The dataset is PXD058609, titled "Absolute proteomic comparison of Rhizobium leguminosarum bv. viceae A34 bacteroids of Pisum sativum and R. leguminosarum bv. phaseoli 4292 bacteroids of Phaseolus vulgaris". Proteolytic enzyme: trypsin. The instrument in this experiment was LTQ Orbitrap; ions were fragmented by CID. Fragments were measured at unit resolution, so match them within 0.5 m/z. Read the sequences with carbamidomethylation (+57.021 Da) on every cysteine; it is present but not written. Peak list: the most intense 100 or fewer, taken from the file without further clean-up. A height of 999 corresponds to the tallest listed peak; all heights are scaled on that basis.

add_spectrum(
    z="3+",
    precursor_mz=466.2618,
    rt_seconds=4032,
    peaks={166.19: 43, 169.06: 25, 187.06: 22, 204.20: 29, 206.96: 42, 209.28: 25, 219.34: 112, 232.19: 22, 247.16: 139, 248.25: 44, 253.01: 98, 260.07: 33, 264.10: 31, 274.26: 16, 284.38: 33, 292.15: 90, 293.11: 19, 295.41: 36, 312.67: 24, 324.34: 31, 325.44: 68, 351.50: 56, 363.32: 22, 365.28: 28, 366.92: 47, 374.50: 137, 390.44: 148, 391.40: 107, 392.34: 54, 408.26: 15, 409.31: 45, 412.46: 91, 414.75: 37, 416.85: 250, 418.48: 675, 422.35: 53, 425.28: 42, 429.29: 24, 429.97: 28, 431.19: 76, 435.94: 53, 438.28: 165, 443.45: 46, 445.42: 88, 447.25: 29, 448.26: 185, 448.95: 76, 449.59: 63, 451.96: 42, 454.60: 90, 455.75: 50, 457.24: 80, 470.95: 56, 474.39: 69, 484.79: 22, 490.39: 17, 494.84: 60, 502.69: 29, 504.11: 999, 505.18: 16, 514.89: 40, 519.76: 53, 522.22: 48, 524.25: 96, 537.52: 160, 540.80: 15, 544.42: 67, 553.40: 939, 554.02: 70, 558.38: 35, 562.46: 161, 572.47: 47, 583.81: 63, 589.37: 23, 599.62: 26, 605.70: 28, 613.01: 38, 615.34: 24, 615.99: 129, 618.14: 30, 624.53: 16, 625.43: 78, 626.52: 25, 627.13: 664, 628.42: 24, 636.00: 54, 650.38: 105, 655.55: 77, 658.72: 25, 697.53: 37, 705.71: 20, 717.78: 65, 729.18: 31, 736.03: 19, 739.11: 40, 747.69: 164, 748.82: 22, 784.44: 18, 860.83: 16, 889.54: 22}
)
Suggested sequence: SGFVMKPIFTAAK (99%)
PTMs: none | Bonds covered: 6 of 12 | Precursor neutral mass: 1395.764 Da
Fragment assignments:
  504.11 y9^2+
  553.40 y10^2+
  418.48 y11^3+
  627.13 y11^2+
  438.28 y8^2+
  747.69 y7 or b7
  537.52 y5
  390.44 y4
  374.50 b7^2+ or y7^2+
  650.38 b6 or y6
  292.15 b3